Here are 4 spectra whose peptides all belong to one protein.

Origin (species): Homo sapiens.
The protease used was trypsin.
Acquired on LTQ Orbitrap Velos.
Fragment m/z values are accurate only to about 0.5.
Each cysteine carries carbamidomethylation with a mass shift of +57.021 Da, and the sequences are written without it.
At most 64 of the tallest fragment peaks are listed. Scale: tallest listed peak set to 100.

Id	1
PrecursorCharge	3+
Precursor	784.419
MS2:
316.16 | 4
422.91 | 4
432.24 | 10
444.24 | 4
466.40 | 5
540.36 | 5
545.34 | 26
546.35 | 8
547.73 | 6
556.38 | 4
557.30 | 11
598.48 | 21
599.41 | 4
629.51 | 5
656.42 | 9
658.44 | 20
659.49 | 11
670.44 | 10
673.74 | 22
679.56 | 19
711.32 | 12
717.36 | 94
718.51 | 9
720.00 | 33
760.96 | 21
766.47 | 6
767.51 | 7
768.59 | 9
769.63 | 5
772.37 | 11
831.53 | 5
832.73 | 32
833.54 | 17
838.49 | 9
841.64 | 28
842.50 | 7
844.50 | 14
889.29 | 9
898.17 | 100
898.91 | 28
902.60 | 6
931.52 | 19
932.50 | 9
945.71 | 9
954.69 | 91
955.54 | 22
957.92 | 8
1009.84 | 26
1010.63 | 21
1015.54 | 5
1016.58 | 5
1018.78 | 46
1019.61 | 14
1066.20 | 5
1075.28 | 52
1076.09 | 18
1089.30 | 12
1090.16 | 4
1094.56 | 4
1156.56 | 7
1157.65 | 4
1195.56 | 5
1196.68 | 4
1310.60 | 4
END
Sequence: AMLQLLQDKDTYSWLLKER
ID confidence: confident
Assignments: 316.16 -> b3 | 422.91 -> y6^2+ | 432.24 -> y3 | 444.24 -> b4 | 466.40 -> y7^2+ | 540.36 -> b5-17 | 545.34 -> y4 | 546.35 -> y4 M+1 | 547.73 -> y8^2+ | 557.30 -> b5 | 598.48 -> y9^2+ | 629.51 -> b11^2+ | 658.44 -> y5 | 659.49 -> y5 M+1 | 670.44 -> b6 | 679.56 -> y16^3+ | 717.36 -> y17^3+ | 720.00 -> y11^2+ | 760.96 -> y18^3+ | 768.59 -> y12-18^2+ | 838.49 -> b14-18^2+ | 841.64 -> y13^2+ | 844.50 -> y6 | 898.17 -> y14^2+ | 931.52 -> y7 | 932.50 -> y7 M+1 | 945.71 -> y15-18^2+ | 954.69 -> y15^2+ | 1015.54 -> b17-18^2+ | 1018.78 -> y16^2+ | 1066.20 -> y17-18^2+ | 1075.28 -> y17^2+ | 1089.30 -> b18^2+ | 1094.56 -> y8 | 1156.56 -> b10 | 1157.65 -> b10 M+1 | 1195.56 -> y9 | 1196.68 -> y9 M+1 | 1310.60 -> y10

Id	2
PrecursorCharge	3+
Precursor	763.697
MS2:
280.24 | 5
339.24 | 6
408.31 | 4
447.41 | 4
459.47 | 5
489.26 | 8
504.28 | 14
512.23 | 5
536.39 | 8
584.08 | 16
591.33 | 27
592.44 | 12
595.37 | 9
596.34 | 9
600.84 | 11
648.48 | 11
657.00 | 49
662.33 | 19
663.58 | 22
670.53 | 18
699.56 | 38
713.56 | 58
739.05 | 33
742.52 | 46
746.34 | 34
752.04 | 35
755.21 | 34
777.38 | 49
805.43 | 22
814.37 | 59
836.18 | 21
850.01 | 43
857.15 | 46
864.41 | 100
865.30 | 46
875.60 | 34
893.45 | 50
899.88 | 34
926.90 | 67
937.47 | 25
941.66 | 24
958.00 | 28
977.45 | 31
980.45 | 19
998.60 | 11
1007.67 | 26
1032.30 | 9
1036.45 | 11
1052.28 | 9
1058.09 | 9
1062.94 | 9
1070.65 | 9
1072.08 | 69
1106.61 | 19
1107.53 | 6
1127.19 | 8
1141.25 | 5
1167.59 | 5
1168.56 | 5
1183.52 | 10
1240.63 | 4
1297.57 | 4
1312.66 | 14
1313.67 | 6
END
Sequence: GKVSYQDYEIEISDASEVEK
ID confidence: confident
Assignments: 489.26 -> y9^2+ | 504.28 -> y4 | 591.33 -> y5 | 657.00 -> b11^2+ | 662.33 -> y6 | 713.56 -> b12^2+ | 777.38 -> y7 | 814.37 -> b14^2+ or y14^2+ | 850.01 -> b15^2+ | 864.41 -> y8 | 865.30 -> y8 M+1 | 893.45 -> b16^2+ | 958.00 -> b17^2+ | 977.45 -> y9 | 998.60 -> b18-18^2+ | 1007.67 -> b18^2+ | 1062.94 -> b19-18^2+ | 1072.08 -> b19^2+ | 1106.61 -> y10 | 1183.52 -> b10 | 1312.66 -> b11 | 1313.67 -> b11 M+1

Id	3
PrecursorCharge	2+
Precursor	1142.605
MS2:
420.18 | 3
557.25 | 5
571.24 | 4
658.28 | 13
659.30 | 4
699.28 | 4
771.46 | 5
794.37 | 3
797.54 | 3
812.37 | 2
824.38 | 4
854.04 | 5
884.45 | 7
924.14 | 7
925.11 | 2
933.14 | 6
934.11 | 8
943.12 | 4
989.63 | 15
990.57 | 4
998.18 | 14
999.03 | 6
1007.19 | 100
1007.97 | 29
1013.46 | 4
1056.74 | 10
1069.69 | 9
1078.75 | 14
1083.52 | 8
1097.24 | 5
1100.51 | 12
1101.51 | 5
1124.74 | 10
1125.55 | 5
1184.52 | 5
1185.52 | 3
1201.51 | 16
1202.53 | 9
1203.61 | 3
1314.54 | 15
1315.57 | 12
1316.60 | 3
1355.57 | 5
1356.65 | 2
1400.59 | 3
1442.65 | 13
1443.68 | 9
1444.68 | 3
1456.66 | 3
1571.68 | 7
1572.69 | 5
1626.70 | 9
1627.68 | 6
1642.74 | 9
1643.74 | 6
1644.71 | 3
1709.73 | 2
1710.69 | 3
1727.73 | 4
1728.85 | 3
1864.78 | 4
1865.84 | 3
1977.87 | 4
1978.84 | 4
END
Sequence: ATVPCLAEKLTSELITHICK
ID confidence: confident
Assignments: 420.18 -> y3 | 557.25 -> y4 | 658.28 -> y5 | 659.30 -> y5 M+1 | 771.46 -> y6 | 824.38 -> b8-18 | 884.45 -> y7 | 989.63 -> b18^2+ | 998.18 -> y17-18^2+ | 1007.19 -> y17^2+ | 1013.46 -> y8 | 1056.74 -> y18^2+ | 1069.69 -> b19^2+ | 1083.52 -> b10 | 1100.51 -> y9 | 1101.51 -> y9 M+1 | 1201.51 -> y10 | 1202.53 -> y10 M+1 | 1314.54 -> y11 | 1315.57 -> y11 M+1 | 1400.59 -> b13 | 1442.65 -> y12 | 1443.68 -> y12 M+1 | 1571.68 -> y13 | 1572.69 -> y13 M+1 | 1626.70 -> b15 | 1627.68 -> b15 M+1 | 1642.74 -> y14 | 1643.74 -> y14 M+1 | 1709.73 -> b16-18 | 1727.73 -> b16 | 1728.85 -> b16 M+1 | 1864.78 -> b17 | 1865.84 -> b17 M+1 | 1977.87 -> b18 | 1978.84 -> b18 M+1

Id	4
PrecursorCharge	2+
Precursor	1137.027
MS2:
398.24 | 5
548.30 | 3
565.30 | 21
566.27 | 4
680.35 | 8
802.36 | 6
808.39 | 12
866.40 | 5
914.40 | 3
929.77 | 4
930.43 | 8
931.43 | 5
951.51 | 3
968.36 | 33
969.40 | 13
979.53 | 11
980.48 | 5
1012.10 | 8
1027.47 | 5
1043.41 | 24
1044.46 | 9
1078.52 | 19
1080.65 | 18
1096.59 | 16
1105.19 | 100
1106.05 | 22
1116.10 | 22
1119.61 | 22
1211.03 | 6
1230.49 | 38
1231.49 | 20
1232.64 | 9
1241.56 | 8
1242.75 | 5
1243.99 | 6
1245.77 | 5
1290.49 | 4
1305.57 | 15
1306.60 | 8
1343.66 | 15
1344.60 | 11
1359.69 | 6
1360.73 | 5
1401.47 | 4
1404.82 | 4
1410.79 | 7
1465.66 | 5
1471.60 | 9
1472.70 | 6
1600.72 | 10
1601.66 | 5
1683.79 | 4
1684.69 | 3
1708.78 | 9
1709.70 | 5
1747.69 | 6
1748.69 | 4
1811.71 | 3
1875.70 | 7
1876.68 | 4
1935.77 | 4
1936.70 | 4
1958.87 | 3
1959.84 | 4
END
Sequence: LHFQM(+15.99)EQIVYCQDQVYR
ID confidence: confident
Assignments: 398.24 -> b3 | 548.30 -> y4-17 | 565.30 -> y4 | 680.35 -> y5 | 802.36 -> b6 | 808.39 -> y6 | 930.43 -> b7 | 931.43 -> b7 M+1 | 951.51 -> y7-17 | 968.36 -> y7 | 969.40 -> y7 M+1 | 1012.10 -> y15^2+ | 1043.41 -> b8 | 1044.46 -> b8 M+1 | 1080.65 -> y16^2+ | 1230.49 -> y9 | 1231.49 -> y9 M+1 | 1305.57 -> b10 | 1306.60 -> b10 M+1 | 1343.66 -> y10 | 1344.60 -> y10 M+1 | 1465.66 -> b11 | 1471.60 -> y11 | 1472.70 -> y11 M+1 | 1600.72 -> y12 | 1601.66 -> y12 M+1 | 1708.78 -> b13 | 1709.70 -> b13 M+1 | 1747.69 -> y13 | 1748.69 -> y13 M+1 | 1875.70 -> y14 | 1876.68 -> y14 M+1 | 1935.77 -> b15 | 1936.70 -> b15 M+1

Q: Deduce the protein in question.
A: Interferon-induced GTP-binding protein Mx1 (MX1, P20591).

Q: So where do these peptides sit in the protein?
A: GKVSYQDYEIEISDASEVEK (122-141), ATVPCLAEKLTSELITHICK (318-337), LHFQMEQIVYCQDQVYR (523-539), AMLQLLQDKDTYSWLLKER (615-633).

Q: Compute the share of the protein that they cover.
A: The covered part amounts to 76 of 662 residues (11%).